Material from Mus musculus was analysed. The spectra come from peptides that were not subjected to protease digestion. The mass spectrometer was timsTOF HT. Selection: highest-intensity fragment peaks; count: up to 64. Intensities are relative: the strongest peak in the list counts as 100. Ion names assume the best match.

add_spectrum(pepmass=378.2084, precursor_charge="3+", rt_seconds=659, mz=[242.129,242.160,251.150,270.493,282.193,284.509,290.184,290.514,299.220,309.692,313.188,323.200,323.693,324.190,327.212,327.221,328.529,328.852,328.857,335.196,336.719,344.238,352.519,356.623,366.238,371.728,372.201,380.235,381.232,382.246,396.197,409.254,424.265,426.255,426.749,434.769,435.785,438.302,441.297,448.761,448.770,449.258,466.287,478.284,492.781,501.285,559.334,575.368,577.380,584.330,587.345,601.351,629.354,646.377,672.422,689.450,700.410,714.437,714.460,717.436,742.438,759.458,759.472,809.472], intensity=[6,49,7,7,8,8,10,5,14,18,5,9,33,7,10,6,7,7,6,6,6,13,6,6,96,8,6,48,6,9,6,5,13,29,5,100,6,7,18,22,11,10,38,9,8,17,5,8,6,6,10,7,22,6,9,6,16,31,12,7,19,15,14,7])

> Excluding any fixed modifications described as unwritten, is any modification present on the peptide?
Negative.

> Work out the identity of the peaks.
327.212 is b3; 242.160 is b4^2; 646.377 is b5; 323.693 is b5^2; 759.458 is b6; 380.235 is b6^2; 448.761 is b7^2; 466.287 is b4-NH3; 629.354 is b5-NH3; 742.438 is b6-NH3; 299.220 is a3; 372.201 is precursor-H2O^3

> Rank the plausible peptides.
1) RGLRYIHSM | probable

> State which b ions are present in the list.
b3, b4, b5, b6 and b7.

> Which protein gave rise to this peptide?
Wee1-like protein kinase (Wee1, P47810), residues 411 to 419.

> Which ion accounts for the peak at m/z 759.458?
The annotation at m/z 759.458 is b6, which stands for the first 6 residues (RGLRYI), charge 1+.

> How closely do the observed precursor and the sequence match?
Calculation gives m/z 378.2063, hence an error of +5.5 ppm.